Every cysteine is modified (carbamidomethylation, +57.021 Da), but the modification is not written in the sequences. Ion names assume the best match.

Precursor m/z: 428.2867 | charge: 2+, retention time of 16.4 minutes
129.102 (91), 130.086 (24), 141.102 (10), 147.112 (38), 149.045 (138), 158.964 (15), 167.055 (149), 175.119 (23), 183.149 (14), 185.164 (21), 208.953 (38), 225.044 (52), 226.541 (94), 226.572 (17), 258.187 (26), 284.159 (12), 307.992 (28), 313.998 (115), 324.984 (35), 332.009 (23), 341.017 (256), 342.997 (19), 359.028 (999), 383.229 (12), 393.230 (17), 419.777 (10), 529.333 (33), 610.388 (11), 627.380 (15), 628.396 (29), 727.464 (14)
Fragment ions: 147.112 is y1, 529.333 is y5, 628.396 is y6, 727.464 is y7, 610.388 is b6, 129.102 is y1-H2O, 130.086 is y1-NH3, 419.777 is precursor-NH3^2+
First choice: KVVPSVVK - 0.90
Formula: C40H74N10O10
Mass error: -0.1 ppm
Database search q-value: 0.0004

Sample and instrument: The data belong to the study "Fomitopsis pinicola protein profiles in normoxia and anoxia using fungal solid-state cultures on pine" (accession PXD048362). Derived from Fomitopsis pinicola. For digestion, trypsin was used. Acquisition was done on Orbitrap Exploris 480.